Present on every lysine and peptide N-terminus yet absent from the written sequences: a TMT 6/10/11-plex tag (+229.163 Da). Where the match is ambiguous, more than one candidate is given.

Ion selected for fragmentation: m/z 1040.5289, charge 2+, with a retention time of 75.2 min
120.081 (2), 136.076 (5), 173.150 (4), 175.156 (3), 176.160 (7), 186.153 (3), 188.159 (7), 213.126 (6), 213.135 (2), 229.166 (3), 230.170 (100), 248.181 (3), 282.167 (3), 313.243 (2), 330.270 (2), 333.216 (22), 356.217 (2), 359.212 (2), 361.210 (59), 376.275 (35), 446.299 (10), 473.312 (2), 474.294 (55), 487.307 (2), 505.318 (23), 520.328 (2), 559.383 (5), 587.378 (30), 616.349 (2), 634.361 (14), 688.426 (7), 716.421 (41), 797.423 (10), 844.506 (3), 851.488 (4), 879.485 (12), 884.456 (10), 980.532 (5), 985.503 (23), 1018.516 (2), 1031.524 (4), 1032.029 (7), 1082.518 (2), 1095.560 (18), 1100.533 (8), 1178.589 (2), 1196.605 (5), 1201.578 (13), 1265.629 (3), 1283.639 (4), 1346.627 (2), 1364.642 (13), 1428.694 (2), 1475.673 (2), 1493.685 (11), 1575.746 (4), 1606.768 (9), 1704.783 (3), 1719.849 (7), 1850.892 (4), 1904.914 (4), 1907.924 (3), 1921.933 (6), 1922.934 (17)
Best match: MLLEYTDTSYEEK
Confidence: 99%
Mass error: -2.7 ppm | Cleavages seen: 12 of 12 | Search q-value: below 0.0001 | Residues whose order the peaks leave open: none
Peaks accounted for: 136.076 -> imm Y, 230.170 -> intact tag, 333.216 -> a1, 356.217 -> int. LLE, 361.210 -> b1, 376.275 -> y1, 446.299 -> a2, 474.294 -> b2, 487.307 -> y2-H2O, 505.318 -> y2, 559.383 -> a3, 587.378 -> b3, 616.349 -> y3-H2O, 634.361 -> y3, 688.426 -> a4, 716.421 -> b4, 797.423 -> y4, 851.488 -> a5, 879.485 -> b5, 884.456 -> y5, 980.532 -> b6, 985.503 -> y6, 1031.524 -> p-H2O++, 1032.029 -> p-H2O++ M+1, 1082.518 -> y7-H2O, 1095.560 -> b7, 1100.533 -> y7, 1178.589 -> b8-H2O, 1196.605 -> b8, 1201.578 -> y8, 1265.629 -> b9-H2O, 1283.639 -> b9, 1346.627 -> y9-H2O, 1364.642 -> y9, 1428.694 -> b10-H2O, 1475.673 -> y10-H2O, 1493.685 -> y10, 1575.746 -> b11, 1606.768 -> y11, 1704.783 -> b12, 1719.849 -> y12

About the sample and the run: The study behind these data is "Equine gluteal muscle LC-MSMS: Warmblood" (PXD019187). The sample was taken from Equus caballus. Recorded for this sample: strain: Warmblood; material: gluteus medius muscle; mixed groups: myofibrillar myopathy and control horses in one TMT10 set; extract: RIPA buffer protein extract, tryptic peptides. Proteins were cut into peptides with trypsin. Mass spectrometer: Q Exactive HF.